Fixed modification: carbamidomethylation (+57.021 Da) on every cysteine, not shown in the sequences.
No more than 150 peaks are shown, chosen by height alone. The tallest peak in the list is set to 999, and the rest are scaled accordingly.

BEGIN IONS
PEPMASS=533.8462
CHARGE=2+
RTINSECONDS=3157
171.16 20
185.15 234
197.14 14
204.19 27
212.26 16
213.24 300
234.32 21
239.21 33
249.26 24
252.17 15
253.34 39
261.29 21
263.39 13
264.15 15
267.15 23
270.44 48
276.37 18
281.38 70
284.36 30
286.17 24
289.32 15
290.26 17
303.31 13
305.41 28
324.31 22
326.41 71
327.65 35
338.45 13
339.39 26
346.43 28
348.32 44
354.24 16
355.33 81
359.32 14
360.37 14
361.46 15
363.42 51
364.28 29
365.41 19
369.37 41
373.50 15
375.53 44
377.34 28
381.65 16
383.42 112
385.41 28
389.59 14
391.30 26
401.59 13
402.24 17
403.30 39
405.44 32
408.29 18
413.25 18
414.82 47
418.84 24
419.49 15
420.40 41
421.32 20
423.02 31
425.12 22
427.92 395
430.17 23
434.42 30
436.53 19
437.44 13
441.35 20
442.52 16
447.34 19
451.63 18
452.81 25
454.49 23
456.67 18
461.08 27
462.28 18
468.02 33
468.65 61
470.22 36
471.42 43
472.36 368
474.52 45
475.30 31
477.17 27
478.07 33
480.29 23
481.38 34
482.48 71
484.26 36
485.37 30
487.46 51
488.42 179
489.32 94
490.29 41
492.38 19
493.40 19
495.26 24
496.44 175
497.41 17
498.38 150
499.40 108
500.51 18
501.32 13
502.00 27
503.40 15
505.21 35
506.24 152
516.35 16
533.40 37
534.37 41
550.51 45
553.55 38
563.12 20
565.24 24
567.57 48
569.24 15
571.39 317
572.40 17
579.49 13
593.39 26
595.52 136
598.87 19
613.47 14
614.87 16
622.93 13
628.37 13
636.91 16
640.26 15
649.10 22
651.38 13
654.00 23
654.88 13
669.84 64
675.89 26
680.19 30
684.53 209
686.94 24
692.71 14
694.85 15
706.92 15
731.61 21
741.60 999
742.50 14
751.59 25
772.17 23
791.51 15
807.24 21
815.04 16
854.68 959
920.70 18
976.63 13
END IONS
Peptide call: VLIGLVPVEK
Posterior probability: 0.99
Formula: C51H91N11O13
Monoisotopic mass: 1065.6798 Da
Intensity explained: 53%
Backbone bonds with an ion: 5 of 9
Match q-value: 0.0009
Precursor neutral mass: 1065.678 Da
Cleavage: one end was not made by the enzyme
Order not shown by the fragments: V1-L2, P7-K10
Fragment ions: 472.36 y4, 571.39 y5, 684.53 y6, 741.60 y7, 854.68 y8, 427.92 y8^2+, 213.24 b2, 326.41 b3, 383.42 b4, 496.44 b5, 595.52 b6, 185.15 a2, 355.33 a4, 497.41 b5 13C, 572.40 y5 13C, 742.50 y7 13C

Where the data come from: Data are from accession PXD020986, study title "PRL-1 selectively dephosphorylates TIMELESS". The sample under study is from Drosophila melanogaster. The peptides result from digestion with trypsin. How were the spectra acquired? On LTQ Orbitrap Elite, using CID. The fragment scans are low resolution (about ±0.5 m/z).